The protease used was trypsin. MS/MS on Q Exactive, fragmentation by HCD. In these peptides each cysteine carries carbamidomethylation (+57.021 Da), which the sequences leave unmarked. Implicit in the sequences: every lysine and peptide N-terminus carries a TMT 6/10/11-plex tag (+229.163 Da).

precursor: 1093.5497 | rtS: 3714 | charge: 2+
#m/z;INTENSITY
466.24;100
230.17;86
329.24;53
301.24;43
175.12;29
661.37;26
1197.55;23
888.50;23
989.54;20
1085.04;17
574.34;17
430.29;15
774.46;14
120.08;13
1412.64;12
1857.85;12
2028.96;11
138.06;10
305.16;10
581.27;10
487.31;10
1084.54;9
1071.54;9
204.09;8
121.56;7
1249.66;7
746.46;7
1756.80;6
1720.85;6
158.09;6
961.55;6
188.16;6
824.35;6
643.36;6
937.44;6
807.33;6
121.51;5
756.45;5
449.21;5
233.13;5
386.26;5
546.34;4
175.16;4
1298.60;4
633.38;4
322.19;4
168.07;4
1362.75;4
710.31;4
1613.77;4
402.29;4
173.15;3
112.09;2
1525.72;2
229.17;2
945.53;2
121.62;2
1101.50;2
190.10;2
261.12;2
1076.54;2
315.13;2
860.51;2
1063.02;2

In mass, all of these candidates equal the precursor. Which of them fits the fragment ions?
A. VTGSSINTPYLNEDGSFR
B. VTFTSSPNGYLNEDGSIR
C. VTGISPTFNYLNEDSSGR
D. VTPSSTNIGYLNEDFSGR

The answer is A, VTGSSINTPYLNEDGSFR.

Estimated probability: 0.99
Interpreted peaks: 175.12 -> y1, 322.19 -> y2, 466.24 -> y4, 581.27 -> y5, 710.31 -> y6, 824.35 -> y7, 937.44 -> y8, 1197.55 -> y10, 1298.60 -> y11, 1412.64 -> y12, 1525.72 -> y13, 1756.80 -> y16, 1857.85 -> y17, 329.24 -> b1, 430.29 -> b2, 487.31 -> b3, 574.34 -> b4, 661.37 -> b5, 774.46 -> b6, 888.50 -> b7, 989.54 -> b8, 1249.66 -> b10, 1362.75 -> b11, 1720.85 -> b14, 158.09 -> y1-NH3, 305.16 -> y2-NH3, 449.21 -> y4-NH3, 807.33 -> y7-NH3, 643.36 -> b5-H2O, 756.45 -> b6-H2O, 301.24 -> a1, 402.29 -> a2, 546.34 -> a4, 633.38 -> a5, 746.46 -> a6, 860.51 -> a7, 961.55 -> a8, 1084.54 -> precursor-H2O^2+, 1085.04 -> precursor-NH3^2+, 233.13 -> internal-PY-CO, 261.12 -> internal-PY, 112.09 -> immonium R-NH3, 120.08 -> immonium F, 230.17 -> intact tag